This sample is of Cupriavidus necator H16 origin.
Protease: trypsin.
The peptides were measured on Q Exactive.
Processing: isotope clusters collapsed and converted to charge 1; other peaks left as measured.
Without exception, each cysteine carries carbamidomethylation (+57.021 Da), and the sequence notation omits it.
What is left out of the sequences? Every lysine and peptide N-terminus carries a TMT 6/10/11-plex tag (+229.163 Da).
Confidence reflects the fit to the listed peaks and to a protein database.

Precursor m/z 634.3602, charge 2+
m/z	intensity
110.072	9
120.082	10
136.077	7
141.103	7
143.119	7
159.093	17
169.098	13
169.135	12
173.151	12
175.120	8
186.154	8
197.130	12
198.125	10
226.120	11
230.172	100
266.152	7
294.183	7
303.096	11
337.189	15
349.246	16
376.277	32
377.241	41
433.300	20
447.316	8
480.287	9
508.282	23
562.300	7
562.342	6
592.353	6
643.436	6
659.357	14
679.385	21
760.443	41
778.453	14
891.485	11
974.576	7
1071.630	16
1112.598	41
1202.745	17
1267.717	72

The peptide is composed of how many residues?
Its length is 7 residues.

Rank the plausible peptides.
FMPTEGK (confidence 0.98)

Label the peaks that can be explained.
120.082 -> imm(F), 230.172 -> tag ion, 349.246 -> a1, 376.277 -> y1, 377.241 -> b1, 433.300 -> y2, 480.287 -> a2, 508.282 -> b2, 562.342 -> y3, 760.443 -> y5, 891.485 -> y6, 1267.717 -> p

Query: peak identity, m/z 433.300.
Ion: y2. m/z: 433.300. Corresponds to the last 2 residues (GK), charge 1+.

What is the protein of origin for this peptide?
DUF47 domain-containing protein (H16_A2274, Q0K9F0), residues 5 to 11.